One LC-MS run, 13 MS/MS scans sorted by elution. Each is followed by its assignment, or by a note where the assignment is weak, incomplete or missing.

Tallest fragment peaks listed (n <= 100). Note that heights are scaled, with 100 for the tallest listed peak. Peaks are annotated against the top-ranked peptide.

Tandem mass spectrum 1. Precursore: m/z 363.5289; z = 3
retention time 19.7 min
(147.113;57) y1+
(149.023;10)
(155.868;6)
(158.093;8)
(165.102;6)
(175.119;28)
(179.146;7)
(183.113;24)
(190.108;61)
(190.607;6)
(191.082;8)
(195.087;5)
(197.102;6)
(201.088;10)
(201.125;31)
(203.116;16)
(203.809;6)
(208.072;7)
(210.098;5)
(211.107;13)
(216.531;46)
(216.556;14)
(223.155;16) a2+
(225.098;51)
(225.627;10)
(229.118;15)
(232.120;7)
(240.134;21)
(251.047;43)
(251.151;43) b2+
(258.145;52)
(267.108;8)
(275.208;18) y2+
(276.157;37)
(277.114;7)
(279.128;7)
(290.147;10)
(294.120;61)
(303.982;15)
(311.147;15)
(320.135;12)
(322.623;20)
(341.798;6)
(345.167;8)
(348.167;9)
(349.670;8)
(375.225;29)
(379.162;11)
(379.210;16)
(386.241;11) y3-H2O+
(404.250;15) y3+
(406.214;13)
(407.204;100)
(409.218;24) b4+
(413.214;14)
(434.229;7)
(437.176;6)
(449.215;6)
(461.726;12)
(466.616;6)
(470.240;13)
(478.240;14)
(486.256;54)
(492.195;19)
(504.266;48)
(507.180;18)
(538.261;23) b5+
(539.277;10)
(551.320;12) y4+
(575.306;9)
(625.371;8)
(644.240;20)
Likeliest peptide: HLTGEFEKK
Confidence: fair, 80%
Also possible: -

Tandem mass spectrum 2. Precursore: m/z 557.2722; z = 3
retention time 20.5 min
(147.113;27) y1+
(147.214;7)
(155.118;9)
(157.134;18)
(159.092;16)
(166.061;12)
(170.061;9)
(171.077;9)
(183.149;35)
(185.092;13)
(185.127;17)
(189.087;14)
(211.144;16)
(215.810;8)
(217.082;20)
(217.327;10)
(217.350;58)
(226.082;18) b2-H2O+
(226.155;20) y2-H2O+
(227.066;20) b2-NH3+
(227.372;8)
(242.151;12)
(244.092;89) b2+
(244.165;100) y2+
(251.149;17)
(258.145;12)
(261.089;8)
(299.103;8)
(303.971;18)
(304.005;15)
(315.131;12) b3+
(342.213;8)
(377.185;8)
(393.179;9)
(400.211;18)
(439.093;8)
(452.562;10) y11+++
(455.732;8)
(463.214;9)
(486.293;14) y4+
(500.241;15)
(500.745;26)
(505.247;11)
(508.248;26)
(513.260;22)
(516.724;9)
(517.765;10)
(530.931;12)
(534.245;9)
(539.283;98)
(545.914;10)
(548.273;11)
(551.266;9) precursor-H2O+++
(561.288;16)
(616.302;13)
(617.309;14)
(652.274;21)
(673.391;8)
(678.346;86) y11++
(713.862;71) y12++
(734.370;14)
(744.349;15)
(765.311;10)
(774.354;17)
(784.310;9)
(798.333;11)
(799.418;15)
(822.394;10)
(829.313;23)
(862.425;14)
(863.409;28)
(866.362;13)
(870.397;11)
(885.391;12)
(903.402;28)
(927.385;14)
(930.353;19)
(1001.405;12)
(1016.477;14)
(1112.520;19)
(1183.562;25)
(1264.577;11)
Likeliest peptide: DQAPERKDEDLEPK
Confidence: fair, 80%
Also possible: -

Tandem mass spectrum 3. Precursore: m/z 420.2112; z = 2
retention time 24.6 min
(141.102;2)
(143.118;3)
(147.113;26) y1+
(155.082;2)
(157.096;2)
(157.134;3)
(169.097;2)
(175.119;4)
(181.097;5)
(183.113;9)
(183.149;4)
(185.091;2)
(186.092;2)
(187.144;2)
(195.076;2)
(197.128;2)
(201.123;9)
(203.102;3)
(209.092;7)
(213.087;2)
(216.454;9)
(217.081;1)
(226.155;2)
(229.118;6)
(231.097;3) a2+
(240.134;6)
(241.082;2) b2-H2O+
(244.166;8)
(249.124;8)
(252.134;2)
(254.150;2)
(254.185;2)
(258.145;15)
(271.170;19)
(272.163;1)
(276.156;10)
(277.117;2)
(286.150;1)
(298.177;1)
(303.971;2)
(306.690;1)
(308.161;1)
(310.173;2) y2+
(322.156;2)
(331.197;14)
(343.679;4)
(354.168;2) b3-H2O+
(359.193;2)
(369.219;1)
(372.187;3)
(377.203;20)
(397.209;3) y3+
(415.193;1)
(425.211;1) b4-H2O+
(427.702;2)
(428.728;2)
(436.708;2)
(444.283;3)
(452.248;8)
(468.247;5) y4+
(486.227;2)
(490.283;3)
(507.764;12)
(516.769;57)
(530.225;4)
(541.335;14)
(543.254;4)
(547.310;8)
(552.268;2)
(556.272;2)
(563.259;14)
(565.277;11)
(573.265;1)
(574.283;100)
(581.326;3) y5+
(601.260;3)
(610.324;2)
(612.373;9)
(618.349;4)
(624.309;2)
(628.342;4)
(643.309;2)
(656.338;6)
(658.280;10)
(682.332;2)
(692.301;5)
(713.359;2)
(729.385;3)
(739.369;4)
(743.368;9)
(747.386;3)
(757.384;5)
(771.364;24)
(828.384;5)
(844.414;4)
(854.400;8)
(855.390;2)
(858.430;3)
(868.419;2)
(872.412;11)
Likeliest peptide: EELASYK
Confidence: fair, 80%
Also possible: -
Apparently also in the isolation window: LDEREAGITEK [z=3] - 229.118 [b2+]; 276.156 [y2+]; 377.203 [y3+]; 490.283 [y4+]; 547.310 [y5+]; 618.349 [y6+]; 643.309 [b5+]; 747.386 [y7+]; 771.364 [b7+]

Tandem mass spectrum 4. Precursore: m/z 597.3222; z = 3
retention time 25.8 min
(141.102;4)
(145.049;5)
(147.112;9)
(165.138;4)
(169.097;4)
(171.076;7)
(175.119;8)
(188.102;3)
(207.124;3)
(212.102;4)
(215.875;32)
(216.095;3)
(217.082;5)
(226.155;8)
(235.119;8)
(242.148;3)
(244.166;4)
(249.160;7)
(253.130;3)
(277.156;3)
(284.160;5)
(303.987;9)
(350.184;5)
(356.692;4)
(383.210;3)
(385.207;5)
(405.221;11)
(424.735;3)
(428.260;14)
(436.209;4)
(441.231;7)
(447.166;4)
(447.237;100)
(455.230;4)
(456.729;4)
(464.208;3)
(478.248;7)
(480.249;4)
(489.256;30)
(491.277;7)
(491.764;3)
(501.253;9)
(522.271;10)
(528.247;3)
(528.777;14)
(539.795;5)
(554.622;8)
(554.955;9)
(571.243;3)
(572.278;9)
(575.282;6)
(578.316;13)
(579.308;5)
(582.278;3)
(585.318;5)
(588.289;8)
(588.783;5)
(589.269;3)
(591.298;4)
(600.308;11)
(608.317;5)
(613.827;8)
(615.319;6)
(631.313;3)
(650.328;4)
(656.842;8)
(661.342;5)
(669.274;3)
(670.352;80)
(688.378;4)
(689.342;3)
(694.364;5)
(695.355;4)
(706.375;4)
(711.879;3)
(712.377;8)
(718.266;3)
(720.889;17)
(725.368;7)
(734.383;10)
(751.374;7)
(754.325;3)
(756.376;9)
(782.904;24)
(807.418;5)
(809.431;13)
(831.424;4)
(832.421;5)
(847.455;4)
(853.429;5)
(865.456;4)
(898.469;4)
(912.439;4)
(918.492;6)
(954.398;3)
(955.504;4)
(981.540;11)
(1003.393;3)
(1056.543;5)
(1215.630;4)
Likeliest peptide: no confident match

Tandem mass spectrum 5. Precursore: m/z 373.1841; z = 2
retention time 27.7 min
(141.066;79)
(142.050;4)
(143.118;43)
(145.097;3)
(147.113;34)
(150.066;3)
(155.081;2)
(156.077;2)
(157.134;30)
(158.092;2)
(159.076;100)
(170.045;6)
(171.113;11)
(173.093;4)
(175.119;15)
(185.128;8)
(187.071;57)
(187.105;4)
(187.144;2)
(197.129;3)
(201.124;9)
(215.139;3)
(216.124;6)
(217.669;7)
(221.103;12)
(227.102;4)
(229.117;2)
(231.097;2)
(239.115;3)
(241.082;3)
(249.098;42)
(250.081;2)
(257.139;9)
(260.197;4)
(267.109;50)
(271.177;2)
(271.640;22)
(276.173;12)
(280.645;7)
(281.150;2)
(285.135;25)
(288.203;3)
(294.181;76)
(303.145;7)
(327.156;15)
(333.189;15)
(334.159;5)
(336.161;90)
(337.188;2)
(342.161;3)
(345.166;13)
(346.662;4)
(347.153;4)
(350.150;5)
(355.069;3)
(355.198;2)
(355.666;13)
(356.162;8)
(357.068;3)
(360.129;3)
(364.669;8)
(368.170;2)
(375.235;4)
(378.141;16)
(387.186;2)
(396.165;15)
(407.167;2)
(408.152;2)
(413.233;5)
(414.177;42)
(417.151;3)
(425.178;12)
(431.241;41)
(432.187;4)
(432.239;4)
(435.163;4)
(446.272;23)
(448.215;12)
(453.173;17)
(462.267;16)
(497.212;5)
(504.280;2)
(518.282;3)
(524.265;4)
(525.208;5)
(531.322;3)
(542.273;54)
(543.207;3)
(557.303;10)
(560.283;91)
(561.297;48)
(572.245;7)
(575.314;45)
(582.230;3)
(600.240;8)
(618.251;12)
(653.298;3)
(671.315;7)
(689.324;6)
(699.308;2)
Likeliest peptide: none found

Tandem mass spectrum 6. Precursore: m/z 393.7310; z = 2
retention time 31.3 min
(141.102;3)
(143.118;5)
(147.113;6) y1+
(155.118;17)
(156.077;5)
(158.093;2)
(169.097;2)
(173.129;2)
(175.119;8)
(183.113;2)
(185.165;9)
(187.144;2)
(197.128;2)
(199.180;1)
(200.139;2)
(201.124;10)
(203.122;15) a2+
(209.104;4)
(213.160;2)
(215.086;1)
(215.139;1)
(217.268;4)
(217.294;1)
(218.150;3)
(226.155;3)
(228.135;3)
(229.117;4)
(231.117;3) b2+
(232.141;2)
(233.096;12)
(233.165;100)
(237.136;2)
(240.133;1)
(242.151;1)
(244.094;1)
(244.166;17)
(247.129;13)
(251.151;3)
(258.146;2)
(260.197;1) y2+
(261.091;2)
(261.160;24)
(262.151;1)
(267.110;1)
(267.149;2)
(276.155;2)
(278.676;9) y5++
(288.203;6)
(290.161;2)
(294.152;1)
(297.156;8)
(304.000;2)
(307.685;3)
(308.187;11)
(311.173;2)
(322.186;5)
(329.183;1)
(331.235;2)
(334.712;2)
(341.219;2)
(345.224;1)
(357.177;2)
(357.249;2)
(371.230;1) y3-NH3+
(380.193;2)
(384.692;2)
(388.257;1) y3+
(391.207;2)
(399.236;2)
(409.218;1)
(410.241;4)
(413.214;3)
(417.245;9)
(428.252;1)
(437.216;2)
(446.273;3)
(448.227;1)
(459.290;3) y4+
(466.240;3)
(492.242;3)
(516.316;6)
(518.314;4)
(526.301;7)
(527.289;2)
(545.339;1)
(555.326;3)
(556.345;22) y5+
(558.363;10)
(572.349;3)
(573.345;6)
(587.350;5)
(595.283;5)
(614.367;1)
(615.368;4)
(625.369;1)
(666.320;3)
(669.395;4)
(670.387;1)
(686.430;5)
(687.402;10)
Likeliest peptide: VMPAQLK
Confidence: tentative, 50%
Also possible: -

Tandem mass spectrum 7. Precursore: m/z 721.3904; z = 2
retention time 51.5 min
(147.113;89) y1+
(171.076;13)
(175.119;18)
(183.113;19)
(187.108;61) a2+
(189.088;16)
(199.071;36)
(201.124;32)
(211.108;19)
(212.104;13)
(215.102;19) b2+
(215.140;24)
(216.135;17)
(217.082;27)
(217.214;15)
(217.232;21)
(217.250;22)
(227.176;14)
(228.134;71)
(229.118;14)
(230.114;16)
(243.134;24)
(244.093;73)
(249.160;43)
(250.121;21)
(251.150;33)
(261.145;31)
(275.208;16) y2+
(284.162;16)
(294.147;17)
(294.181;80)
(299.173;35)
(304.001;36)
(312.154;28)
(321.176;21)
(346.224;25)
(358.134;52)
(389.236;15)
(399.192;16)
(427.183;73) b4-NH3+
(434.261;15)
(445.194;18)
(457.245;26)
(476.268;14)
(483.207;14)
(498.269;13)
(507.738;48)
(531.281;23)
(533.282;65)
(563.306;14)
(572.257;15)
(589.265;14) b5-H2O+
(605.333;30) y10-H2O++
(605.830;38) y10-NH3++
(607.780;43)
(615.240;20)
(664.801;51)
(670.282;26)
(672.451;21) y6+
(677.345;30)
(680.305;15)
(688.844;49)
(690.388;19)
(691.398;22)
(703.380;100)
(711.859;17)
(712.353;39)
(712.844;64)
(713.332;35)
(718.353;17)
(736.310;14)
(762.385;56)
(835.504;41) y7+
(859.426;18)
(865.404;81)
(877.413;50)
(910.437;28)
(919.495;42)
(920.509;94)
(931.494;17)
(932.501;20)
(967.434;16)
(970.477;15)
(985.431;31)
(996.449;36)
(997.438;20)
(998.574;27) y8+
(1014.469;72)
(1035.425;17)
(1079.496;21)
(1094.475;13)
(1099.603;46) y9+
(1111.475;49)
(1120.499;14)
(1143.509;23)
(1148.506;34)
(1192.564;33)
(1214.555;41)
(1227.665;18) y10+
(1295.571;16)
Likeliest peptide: DVQTYYGQVLKK
Confidence: fair, 80%
Also possible: -
Apparently also in the isolation window: ESIDMGMNSSKIE [z=2] - 217.082 [b2+]; 261.145 [y2+]; 445.194 [b4+]; 563.306 [y5+]; 677.345 [y6+]; 865.404 [y8+]; 996.449 [y9+]; 1111.475 [y10+]

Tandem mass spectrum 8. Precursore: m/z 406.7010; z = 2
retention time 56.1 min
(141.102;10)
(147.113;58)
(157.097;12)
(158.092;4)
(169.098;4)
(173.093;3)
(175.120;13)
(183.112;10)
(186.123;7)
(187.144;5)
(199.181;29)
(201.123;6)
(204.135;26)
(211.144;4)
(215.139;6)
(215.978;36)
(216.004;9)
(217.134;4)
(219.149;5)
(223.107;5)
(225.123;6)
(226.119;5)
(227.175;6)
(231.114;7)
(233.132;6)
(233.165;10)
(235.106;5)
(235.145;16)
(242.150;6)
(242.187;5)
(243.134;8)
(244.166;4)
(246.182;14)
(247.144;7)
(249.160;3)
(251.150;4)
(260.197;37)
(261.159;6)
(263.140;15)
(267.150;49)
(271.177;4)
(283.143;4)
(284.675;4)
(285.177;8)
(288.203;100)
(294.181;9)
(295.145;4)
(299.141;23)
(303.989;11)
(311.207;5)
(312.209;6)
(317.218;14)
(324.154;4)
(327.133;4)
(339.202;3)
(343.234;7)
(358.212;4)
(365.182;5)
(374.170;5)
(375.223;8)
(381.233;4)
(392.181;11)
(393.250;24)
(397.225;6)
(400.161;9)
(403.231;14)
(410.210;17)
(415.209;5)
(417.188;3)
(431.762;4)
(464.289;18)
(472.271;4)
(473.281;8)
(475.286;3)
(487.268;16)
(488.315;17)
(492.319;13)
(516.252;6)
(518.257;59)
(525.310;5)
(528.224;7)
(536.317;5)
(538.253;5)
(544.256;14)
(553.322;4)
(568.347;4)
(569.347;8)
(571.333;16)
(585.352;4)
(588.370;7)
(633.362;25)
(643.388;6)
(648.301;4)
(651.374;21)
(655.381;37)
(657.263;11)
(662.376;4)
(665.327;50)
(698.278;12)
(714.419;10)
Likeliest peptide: unassigned
Seems to contain ions of: DFHQEVFLGK [z=3] - 147.113 [y1+]; 204.135 [y2+]; 317.218 [y3+]; 400.161 [b3+]; 464.289 [y4+]; 528.224 [b4+]; 657.263 [b5+]

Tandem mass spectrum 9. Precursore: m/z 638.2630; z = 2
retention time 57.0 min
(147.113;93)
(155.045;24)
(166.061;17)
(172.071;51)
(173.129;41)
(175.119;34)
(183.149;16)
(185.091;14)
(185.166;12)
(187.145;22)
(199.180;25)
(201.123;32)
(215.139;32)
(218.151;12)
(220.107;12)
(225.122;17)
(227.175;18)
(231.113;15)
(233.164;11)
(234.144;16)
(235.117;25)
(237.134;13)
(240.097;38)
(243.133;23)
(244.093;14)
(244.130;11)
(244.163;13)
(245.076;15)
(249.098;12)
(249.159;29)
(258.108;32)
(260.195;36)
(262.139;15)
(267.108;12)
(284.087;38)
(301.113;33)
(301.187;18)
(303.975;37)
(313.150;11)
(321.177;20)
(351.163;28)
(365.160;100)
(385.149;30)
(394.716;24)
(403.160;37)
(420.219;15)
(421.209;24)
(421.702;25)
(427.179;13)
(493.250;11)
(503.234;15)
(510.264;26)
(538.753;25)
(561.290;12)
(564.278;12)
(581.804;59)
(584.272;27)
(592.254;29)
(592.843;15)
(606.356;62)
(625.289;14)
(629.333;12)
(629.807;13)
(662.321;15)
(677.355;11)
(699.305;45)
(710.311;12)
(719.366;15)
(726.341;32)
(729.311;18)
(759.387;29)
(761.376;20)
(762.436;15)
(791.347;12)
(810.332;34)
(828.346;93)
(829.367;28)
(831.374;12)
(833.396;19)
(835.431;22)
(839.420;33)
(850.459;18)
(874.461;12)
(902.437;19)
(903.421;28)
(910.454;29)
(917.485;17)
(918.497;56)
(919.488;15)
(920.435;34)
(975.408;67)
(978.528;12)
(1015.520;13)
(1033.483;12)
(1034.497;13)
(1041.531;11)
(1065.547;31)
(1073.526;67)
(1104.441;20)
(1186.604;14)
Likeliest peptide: no reliable match
Seems to contain ions of: HEMPPHIYAITDTAYR [z=3] - 175.119 [y1+]; 267.108 [b2+]; 510.264 [y4+]; 592.254 [b5+]; 726.341 [y6+]; 729.311 [b6+]; 839.420 [y7+]; 1073.526 [y9+]; 1186.604 [y10+]

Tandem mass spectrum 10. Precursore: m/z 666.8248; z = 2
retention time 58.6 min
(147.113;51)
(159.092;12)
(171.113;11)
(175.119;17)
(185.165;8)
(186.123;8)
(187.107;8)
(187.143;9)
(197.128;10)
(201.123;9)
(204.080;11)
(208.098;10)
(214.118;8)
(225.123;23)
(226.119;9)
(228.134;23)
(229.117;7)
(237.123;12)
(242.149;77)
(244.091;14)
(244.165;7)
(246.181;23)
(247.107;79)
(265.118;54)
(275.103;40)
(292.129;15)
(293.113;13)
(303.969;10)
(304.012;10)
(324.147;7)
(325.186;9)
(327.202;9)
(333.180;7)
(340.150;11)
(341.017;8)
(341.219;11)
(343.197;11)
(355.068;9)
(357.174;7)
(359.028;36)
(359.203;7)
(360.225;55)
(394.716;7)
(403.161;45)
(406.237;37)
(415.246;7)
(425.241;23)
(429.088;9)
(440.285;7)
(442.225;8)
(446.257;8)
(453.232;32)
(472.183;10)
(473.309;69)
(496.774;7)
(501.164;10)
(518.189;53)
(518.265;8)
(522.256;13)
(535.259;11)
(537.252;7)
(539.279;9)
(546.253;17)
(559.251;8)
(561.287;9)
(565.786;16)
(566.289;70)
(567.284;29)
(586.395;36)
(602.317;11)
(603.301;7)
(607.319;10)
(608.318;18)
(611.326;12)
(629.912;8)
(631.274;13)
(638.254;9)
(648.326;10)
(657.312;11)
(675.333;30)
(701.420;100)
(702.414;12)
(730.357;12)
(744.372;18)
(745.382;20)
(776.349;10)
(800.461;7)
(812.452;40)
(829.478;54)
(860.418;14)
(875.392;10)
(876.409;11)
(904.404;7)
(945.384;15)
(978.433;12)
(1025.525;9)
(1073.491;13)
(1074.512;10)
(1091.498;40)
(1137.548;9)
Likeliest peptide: unknown

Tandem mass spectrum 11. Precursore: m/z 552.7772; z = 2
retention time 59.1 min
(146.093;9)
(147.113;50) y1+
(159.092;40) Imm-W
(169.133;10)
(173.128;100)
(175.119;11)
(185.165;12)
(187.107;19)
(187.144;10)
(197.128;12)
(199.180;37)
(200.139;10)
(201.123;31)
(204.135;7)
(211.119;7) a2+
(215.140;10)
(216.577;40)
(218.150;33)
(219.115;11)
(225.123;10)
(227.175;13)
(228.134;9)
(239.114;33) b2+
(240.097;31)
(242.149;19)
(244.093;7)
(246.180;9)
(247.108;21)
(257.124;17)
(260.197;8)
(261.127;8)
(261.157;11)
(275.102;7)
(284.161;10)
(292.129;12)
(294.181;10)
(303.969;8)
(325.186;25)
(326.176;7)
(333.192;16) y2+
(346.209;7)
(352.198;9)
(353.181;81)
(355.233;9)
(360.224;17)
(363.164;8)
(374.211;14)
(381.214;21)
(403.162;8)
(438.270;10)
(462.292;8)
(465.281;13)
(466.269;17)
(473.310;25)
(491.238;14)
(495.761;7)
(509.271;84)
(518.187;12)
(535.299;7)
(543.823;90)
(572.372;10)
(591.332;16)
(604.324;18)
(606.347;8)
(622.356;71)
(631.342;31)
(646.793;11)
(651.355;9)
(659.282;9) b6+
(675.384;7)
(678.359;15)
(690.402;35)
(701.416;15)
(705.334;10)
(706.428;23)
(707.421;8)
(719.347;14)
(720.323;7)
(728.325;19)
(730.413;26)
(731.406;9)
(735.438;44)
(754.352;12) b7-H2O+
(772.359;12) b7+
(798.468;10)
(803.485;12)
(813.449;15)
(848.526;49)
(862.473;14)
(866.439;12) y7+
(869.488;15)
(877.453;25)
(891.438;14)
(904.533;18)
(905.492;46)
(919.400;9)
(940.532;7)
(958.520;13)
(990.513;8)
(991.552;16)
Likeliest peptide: HTSDFALWK
Confidence: speculative, 25%
Also possible: -

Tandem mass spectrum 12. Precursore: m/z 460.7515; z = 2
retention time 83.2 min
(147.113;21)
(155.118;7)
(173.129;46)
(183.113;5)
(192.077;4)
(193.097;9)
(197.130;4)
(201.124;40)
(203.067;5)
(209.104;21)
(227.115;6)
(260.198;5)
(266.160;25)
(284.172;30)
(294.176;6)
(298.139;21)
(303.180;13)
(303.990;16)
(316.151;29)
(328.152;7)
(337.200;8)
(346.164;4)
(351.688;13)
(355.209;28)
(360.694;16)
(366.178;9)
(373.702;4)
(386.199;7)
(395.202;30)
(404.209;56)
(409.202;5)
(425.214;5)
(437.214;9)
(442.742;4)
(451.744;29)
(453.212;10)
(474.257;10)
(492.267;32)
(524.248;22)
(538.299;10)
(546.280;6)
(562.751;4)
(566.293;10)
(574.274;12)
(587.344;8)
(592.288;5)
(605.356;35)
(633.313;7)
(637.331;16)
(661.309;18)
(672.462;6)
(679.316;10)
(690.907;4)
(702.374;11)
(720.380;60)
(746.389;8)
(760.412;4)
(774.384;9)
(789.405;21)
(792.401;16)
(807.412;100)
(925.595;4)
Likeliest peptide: not identified

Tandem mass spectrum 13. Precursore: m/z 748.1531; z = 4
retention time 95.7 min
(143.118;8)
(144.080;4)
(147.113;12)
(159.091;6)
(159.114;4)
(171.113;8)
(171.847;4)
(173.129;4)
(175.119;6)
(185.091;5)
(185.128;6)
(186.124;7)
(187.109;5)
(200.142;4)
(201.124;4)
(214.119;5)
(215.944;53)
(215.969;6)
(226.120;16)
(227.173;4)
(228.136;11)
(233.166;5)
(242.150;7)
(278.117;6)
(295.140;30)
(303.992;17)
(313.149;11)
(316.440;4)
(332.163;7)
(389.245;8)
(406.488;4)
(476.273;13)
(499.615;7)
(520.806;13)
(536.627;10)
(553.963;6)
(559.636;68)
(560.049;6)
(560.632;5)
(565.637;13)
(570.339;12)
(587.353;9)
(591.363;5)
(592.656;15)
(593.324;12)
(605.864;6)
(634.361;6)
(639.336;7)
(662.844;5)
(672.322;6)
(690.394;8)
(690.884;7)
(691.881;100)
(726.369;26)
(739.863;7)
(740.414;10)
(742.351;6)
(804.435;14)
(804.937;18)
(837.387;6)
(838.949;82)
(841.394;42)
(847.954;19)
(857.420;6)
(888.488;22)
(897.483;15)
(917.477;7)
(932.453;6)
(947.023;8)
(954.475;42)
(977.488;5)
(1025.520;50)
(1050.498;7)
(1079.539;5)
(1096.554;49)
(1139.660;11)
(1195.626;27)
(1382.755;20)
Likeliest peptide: no reliable match

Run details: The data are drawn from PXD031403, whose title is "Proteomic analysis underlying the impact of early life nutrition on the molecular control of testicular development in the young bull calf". Species: Bos taurus. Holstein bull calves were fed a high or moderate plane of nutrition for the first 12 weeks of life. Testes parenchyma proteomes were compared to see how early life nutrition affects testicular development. Sample details: material: testes parenchyma. The enzyme used for digestion was trypsin. The instrument was Q Exactive, and the fragmentation method was HCD.